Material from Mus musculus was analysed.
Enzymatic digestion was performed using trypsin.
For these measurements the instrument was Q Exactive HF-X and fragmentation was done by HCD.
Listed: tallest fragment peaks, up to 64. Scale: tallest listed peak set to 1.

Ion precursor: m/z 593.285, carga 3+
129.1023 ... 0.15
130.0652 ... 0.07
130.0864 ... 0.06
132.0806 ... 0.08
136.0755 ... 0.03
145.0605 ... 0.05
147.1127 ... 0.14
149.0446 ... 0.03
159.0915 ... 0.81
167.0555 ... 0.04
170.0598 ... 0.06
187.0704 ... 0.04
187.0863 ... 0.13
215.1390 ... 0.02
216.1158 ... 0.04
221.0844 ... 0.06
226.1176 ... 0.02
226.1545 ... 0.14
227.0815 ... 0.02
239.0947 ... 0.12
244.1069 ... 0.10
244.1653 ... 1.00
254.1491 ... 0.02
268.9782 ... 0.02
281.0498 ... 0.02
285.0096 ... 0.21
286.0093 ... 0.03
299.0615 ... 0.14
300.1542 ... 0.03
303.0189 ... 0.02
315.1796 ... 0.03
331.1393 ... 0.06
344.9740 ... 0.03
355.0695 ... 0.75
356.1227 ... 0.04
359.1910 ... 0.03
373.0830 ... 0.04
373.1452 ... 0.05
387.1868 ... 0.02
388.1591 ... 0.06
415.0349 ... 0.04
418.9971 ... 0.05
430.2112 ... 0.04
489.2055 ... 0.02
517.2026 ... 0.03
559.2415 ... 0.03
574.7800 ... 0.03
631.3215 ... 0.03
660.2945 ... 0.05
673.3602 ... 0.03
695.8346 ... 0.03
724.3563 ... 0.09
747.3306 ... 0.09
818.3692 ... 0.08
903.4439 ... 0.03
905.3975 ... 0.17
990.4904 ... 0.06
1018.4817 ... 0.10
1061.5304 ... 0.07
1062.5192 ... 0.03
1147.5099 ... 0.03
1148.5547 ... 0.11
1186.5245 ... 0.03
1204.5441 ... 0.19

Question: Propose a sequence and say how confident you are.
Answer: SGWGELSASTEWKDPK
Certainty: almost certain

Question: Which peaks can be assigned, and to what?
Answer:
129.1023: y(1)-H2O
130.0864: y(1)-NH3
145.0605: b(2)
147.1127: y(1)
159.0915: W immonium
187.0704: internal-GE
226.1545: y(2)-H2O
244.1069: internal-GW
244.1653: y(2)
300.1542: internal-GEL
315.1796: internal-WK
331.1393: b(3)
359.1910: y(3)
387.1868: internal-GELS
388.1591: b(4)
489.2055: a(5)
517.2026: b(5)
574.7800: y(10)++
631.3215: y(11)++
673.3602: y(5)
695.8346: y(12)++
724.3563: y(13)++
903.4439: y(7)
990.4904: y(8)
1061.5304: y(9)
1148.5547: y(10)